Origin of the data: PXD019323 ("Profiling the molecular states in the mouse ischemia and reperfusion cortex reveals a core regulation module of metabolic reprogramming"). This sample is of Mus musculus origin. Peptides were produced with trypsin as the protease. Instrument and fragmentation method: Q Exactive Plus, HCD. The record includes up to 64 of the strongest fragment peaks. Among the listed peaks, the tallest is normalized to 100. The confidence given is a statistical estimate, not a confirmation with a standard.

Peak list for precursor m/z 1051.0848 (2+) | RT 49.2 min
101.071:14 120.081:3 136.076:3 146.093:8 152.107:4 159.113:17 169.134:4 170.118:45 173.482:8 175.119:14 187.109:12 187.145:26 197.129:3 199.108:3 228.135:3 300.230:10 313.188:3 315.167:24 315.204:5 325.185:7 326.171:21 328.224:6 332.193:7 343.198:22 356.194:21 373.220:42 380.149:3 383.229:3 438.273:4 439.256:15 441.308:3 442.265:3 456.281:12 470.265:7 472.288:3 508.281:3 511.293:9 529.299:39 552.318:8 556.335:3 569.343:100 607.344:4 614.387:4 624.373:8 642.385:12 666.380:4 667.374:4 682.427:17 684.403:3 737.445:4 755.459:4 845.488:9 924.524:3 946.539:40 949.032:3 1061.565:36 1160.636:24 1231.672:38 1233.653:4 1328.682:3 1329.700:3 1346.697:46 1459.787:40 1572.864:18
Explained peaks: 175.119 is y1; 373.220 is y3; 472.288 is y4; 569.343 is y5; 682.427 is y6; 845.488 is y7; 946.539 is y8; 1061.565 is y9; 1160.636 is y10; 1231.672 is y11; 1346.697 is y12; 1459.787 is y13; 1572.864 is y14; 187.109 is b2; 315.167 is b3; 529.299 is b4; 642.385 is b5; 356.194 is y3-NH3; 552.318 is y5-NH3; 1328.682 is y12-H2O; 949.032 is y16-H2O^2+; 511.293 is b4-H2O; 624.373 is b5-H2O; 159.113 is a2; 614.387 is a5; 169.134 is internal PV-CO; 197.129 is internal PV; 199.108 is internal PT; 228.135 is internal VQ; 300.230 is internal K[hydroxyisobutyryl]L-CO; 315.204 is internal QK[hydroxyisobutyryl]-CO; 328.224 is internal K[hydroxyisobutyryl]L; 343.198 is internal QK[hydroxyisobutyryl]; 380.149 is internal DTY; 441.308 is internal K[hydroxyisobutyryl]LL; 442.265 is internal VQK[hydroxyisobutyryl]; 456.281 is internal QK[hydroxyisobutyryl]L; 556.335 is internal K[hydroxyisobutyryl]LLD; 101.071 is imm. Q; 136.076 is imm. Y
Proposed sequence: SVQK[hydroxyisobutyryl]LLDAVDTYIPVPTR (prob. 90%)
Modified residues: hydroxyisobutyrylation on K4
Calculated mass: 2100.1467 Da
Intensity explained: 78%
Bonds covered: 15 of 17
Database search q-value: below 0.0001
Protein match: Elongation factor Tu, mitochondrial (Tufm, Q8BFR5)
Protein positions: 235-252
Taxon: Mus musculus
Order taken from the database: S1-V2, P16-T17